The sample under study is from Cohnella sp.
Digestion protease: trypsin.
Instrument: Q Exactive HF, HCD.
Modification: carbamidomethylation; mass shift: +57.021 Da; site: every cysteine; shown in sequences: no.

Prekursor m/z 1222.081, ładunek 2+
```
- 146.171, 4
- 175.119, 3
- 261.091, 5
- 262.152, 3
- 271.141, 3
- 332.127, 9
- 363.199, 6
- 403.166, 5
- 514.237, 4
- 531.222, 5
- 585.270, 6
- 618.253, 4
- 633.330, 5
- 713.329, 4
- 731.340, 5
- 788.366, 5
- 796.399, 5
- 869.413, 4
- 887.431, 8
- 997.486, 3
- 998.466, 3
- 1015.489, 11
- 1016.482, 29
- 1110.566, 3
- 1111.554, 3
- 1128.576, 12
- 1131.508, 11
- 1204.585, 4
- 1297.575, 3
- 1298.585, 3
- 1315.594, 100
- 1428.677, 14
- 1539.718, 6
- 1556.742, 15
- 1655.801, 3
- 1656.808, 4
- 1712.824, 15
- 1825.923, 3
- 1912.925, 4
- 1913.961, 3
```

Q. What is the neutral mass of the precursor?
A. Taking the proton mass 1.00728 off the m/z and then multiplying by 2 gives 2442.147 Da.

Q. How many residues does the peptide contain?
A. The peptide has 23 residues.

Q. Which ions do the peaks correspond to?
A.
y1: 175.119
b2: 261.091
y2: 262.152
internal AAQ: 271.141
b3: 332.127
y3: 363.199
b4: 403.166
b5: 531.222
b6: 618.253
y6: 633.330
b7-H2O: 713.329
b7: 731.340
b8: 788.366
y7: 796.399
b9-H2O: 869.413
b9: 887.431
b10-H2O: 997.486
b10-NH3: 998.466
b10: 1015.489
y9: 1016.482
b11-H2O: 1110.566
b11-NH3: 1111.554
b11: 1128.576
y10: 1131.508
y12-H2O: 1297.575
y12-H2O iso1: 1298.585
y12: 1315.594
y13: 1428.677
y14-NH3: 1539.718
y14: 1556.742
y15: 1655.801
y15 iso1: 1656.808
y16: 1712.824
y17: 1825.923
y18: 1912.925

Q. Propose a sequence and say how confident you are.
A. MEAAQSLGVQIPSDGYYGNVTSR - 99%

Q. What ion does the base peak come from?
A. m/z 1315.594 corresponds to y12, i.e. the last 12 residues (PSDGYYGNVTSR), charge 1+.

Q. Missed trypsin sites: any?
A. Zero missed sites.